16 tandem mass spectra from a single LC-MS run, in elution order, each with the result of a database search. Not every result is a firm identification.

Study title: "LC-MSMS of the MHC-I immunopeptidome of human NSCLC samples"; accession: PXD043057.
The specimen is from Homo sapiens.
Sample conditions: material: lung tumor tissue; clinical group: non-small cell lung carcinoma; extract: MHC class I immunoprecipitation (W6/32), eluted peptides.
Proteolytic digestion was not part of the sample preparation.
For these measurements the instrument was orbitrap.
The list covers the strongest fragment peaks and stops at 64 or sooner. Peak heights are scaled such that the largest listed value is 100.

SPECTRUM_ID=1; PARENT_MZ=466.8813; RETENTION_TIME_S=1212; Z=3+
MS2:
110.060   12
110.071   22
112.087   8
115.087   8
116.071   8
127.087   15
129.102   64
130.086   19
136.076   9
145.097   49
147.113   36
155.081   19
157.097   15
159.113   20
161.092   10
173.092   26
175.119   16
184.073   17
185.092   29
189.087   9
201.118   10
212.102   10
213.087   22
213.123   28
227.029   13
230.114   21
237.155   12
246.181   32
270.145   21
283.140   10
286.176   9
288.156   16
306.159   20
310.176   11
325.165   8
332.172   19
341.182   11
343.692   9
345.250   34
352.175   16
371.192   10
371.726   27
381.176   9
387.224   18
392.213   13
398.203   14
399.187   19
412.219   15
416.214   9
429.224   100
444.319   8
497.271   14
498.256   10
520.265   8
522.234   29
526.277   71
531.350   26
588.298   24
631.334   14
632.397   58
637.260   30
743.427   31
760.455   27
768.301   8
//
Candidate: TMRNKMDSEMR (90%)
Formula: C53H95N19O19S3
Marked peaks:
mz,ion
112.087,R-NH3 immonium
175.119,y1
306.159,y2
522.234,y4
631.334,b5
637.260,y5
768.301,y6
Another precursor seems to contribute: ATQTSVVVK (2+, m/z 466.77): y1 147.113, b2 173.092, y2 246.181, y3 345.250, y4 444.319, y5 531.350, b6 588.298, y6 632.397, y7 760.455

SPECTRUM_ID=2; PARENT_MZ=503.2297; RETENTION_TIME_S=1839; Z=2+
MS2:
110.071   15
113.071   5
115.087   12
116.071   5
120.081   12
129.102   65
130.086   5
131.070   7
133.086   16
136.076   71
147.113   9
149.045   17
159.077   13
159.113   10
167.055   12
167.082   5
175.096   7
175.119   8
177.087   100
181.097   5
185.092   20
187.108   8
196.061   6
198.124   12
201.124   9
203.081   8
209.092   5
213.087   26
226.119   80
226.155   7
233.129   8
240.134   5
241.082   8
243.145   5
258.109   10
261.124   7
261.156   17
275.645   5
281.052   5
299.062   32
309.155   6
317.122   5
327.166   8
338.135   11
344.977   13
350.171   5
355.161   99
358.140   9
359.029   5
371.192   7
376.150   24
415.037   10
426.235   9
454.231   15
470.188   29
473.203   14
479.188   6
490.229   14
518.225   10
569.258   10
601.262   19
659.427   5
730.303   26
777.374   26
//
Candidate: DPYPQEVSA (95%)
Formula: C44H64N10O17
Marked peaks:
mz,ion
136.076,Y immonium
159.077,y2-H2O
177.087,y2
185.092,a2
213.087,b2
355.161,internal-PQE
358.140,b3-H2O
376.150,b3
454.231,internal-PQEV
473.203,b4
518.225,internal-YPQE
601.262,b5
730.303,b6

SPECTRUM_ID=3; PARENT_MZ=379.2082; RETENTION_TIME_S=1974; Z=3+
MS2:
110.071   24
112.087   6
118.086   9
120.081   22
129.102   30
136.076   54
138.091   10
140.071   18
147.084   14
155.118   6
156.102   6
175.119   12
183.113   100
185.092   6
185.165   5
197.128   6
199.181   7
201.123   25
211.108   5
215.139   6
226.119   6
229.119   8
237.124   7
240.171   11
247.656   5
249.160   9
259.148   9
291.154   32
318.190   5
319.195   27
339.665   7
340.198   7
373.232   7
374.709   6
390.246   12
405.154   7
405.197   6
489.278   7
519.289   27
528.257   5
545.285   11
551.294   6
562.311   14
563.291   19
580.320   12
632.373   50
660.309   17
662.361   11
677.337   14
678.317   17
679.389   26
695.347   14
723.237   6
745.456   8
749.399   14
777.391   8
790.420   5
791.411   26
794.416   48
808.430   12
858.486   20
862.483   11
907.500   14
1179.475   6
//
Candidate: EVLDKRYNV (95%)
Formula: C50H82N14O16
Marked peaks:
mz,ion
112.087,R-NH3 immonium
118.086,y1
136.076,Y immonium
201.123,a2
211.108,b2-H2O
229.119,b2
340.198,y5 2+
551.294,y4
562.311,internal-KRYN
563.291,internal-DKRY
662.361,y5-NH3
679.389,y5
777.391,y6-NH3
794.416,y6
907.500,y7

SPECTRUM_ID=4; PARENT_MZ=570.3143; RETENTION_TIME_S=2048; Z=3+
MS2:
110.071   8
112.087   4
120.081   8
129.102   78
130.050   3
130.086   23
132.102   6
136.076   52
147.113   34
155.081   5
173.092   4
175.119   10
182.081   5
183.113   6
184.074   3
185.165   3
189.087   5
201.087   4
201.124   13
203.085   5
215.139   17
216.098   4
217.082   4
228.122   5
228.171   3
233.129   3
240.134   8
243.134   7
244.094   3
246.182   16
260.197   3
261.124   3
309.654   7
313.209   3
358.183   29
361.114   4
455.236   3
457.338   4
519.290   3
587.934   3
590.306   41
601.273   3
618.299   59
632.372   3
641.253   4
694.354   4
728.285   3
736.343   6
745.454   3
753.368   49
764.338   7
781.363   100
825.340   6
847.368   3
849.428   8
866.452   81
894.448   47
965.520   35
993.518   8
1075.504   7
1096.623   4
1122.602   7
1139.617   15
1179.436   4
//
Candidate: no confident match

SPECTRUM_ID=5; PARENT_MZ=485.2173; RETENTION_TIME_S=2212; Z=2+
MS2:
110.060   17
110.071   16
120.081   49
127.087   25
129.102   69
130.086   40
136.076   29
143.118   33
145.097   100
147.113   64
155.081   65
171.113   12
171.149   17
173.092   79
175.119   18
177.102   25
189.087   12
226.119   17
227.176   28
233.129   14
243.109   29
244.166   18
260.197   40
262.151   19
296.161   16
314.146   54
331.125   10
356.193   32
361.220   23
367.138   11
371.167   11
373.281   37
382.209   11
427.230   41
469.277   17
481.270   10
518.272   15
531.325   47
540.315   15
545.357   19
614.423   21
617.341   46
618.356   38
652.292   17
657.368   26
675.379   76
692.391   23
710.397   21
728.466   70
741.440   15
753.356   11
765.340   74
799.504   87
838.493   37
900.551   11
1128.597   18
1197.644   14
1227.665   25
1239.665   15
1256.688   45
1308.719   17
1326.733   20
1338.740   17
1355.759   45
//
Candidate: no confident match

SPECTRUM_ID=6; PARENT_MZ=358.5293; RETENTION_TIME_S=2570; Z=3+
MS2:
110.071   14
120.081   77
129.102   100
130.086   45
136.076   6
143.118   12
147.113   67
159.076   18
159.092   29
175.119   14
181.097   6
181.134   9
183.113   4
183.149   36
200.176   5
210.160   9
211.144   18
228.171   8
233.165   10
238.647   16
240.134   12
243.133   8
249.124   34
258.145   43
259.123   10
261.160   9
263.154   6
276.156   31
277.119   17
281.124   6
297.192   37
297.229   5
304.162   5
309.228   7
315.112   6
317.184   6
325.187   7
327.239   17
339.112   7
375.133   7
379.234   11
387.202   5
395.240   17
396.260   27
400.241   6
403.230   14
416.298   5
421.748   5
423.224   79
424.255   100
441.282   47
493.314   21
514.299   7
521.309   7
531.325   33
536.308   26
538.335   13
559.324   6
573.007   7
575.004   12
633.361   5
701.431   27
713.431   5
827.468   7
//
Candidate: DAWGIKVER (90%)
Formula: C48H76N14O14
Marked peaks:
mz,ion
159.076,a2
159.092,W immonium
175.119,y1
304.162,y2
403.230,y3
514.299,y4-NH3
531.325,y4
701.431,y6
Another precursor seems to contribute: KVVNPLFEK (3+, m/z 358.55): y1 147.113, b2 228.171, y2 276.156, b3 327.239, y3 423.224, b4 441.282, y4 536.308, b5 538.335, y5 633.361

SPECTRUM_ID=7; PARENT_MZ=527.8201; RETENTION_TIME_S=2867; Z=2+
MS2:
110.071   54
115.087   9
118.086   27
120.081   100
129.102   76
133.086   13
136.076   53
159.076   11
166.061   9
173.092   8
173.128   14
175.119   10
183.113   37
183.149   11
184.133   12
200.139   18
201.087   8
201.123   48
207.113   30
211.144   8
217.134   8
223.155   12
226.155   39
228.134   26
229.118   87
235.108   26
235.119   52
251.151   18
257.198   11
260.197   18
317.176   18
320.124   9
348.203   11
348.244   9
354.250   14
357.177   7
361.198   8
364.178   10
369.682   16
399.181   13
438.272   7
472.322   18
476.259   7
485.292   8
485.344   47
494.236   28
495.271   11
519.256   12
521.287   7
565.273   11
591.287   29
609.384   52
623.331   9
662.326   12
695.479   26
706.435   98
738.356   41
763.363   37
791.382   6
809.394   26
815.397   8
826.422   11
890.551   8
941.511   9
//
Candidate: VEMPLPKKL (40%)
Marked peaks:
mz,ion
201.123,a2
229.118,b2
260.197,y2
348.244,y6 2+
485.344,y4
695.479,y6

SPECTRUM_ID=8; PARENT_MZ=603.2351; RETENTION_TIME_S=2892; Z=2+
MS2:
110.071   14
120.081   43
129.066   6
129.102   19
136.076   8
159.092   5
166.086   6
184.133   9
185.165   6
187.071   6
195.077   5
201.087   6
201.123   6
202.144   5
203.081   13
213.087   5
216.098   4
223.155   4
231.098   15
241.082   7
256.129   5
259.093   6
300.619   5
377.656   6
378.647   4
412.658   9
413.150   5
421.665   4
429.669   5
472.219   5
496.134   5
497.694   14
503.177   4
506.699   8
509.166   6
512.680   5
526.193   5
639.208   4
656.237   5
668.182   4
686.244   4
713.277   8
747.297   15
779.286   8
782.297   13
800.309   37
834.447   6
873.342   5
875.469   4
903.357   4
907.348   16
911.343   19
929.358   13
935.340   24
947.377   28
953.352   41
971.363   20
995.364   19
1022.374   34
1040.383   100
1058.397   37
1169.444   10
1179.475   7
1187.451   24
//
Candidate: FFENEEEDF (35%)
Marked peaks:
mz,ion
120.081,F immonium
166.086,y1
779.286,b6-NH3
782.297,y6
907.348,b7-H2O
911.343,y7
1022.374,b8-H2O
1040.383,b8
1058.397,y8

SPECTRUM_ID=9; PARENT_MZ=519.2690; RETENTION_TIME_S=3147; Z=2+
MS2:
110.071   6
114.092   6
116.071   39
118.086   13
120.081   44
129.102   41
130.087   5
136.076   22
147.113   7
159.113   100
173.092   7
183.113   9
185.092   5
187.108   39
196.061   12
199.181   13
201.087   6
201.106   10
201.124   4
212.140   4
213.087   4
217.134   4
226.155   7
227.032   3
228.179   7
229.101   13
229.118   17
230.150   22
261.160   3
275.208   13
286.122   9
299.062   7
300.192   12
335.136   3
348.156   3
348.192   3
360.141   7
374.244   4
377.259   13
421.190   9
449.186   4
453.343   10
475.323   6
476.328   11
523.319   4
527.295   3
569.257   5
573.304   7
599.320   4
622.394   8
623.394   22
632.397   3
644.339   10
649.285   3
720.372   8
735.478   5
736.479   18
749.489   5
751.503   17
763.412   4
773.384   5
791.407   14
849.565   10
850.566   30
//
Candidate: FPKAEFAEV (70%)
Marked peaks:
mz,ion
118.086,y1
120.081,F immonium
217.134,a2
229.118,y2-H2O
573.304,b5
720.372,b6
763.412,a7
773.384,b7-H2O
791.407,b7
Another precursor seems to contribute: SVLLFVTKK (2+, m/z 517.83): y1 147.113, b2 187.108, y2 275.208, b3 300.192, y4 475.323, y5 622.394, y6 735.478

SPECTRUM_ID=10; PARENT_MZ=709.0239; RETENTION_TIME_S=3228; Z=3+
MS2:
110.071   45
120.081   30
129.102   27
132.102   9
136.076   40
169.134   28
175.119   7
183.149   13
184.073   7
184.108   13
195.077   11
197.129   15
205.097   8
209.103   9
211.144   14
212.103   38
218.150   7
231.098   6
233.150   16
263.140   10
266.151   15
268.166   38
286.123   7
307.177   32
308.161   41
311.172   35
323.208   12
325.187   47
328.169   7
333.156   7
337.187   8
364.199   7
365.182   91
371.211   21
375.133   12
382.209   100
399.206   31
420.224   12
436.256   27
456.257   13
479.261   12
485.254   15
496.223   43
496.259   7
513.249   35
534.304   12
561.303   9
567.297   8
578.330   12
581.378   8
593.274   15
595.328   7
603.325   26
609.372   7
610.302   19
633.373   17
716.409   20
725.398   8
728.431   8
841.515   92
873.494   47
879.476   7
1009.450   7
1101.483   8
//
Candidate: unidentified

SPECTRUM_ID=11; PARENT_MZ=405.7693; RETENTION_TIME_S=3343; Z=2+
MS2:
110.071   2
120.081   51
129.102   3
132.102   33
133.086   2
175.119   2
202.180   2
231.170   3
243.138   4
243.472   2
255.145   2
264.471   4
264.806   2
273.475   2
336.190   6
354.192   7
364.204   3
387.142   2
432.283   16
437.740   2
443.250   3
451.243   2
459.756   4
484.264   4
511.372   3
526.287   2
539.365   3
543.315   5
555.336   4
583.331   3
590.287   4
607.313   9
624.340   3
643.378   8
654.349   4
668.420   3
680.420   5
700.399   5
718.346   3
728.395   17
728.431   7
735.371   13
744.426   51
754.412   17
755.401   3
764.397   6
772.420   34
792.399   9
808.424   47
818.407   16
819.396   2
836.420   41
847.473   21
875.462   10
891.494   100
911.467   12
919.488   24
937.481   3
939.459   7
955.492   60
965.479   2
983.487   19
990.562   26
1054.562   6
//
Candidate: unassigned

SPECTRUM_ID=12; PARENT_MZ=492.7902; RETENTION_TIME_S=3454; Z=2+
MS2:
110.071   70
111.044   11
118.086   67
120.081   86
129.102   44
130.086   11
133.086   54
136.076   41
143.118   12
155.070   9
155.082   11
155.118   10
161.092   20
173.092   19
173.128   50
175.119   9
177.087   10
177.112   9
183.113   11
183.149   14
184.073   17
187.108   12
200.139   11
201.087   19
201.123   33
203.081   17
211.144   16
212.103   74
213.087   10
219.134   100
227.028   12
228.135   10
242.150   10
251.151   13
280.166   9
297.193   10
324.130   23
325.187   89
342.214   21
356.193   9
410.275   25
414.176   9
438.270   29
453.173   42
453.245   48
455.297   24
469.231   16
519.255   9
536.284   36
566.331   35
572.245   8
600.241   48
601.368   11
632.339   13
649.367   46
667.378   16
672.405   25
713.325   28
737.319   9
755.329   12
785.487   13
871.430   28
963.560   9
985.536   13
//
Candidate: LPNLQTVTV (99%)
Formula: C44H77N11O14
Marked peaks:
mz,ion
118.086,y1
183.149,a2
201.123,y2-H2O
211.144,b2
219.134,y2
297.193,a3
325.187,b3
356.193,internal-NLQ
410.275,a4
438.270,b4
453.245,internal-PNLQ
566.331,b5
649.367,b6-H2O
667.378,b6

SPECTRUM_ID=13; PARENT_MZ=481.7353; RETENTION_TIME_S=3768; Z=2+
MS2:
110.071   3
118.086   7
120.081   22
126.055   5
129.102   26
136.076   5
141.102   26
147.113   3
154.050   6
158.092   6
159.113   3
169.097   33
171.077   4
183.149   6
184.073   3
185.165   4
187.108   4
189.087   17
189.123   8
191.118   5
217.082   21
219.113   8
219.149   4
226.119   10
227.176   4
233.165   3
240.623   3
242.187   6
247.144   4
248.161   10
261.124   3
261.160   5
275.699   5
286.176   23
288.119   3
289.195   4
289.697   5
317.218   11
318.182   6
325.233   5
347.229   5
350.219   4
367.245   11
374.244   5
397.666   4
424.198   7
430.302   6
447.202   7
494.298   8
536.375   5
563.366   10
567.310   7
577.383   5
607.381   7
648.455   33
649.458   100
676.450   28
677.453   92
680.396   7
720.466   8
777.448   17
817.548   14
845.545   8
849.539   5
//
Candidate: no confident match

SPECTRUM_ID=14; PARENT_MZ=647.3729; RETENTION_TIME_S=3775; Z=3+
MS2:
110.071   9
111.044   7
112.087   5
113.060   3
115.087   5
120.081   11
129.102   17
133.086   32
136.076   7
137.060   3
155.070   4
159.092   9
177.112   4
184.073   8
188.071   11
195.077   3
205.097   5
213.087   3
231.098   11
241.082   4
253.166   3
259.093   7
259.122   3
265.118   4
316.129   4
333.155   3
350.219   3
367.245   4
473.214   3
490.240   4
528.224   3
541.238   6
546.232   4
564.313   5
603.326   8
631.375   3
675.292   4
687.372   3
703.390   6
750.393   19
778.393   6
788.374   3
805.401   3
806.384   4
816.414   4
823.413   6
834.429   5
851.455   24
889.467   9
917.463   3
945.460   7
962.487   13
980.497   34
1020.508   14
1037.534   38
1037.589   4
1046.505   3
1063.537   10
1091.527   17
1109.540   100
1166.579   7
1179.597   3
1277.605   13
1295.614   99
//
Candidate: no peptide assigned
Seems to contain ions of: EEMRFLREW (2+, m/z 648.31): y1 205.097, b2 259.093, y3 490.240, b4 546.232, y4 603.326, y5 750.393, b6 806.384, b7 962.487, y7 1037.534, b8 1091.527, y8 1166.579

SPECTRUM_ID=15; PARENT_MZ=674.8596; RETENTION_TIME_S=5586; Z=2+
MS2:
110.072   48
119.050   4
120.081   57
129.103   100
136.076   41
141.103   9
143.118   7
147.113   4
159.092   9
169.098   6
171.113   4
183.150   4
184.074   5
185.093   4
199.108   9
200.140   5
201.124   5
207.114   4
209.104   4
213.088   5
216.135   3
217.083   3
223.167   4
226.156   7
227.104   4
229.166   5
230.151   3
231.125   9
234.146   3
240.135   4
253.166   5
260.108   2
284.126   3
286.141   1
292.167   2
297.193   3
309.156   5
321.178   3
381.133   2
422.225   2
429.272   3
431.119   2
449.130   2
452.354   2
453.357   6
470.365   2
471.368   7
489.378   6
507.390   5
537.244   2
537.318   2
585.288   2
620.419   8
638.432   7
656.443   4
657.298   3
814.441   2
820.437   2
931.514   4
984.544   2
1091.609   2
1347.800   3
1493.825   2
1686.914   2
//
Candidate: no peptide assigned

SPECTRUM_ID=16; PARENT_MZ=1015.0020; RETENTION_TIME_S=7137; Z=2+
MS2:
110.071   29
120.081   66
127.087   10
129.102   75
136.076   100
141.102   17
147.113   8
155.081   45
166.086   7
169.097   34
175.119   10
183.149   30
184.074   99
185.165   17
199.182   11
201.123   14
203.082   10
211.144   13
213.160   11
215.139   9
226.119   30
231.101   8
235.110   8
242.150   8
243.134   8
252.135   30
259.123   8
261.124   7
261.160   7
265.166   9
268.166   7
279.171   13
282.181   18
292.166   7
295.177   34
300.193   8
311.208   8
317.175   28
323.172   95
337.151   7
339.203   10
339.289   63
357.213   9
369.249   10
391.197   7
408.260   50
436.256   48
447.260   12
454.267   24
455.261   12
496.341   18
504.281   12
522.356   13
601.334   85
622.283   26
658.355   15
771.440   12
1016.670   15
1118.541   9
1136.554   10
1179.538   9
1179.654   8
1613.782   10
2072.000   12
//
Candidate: no peptide assigned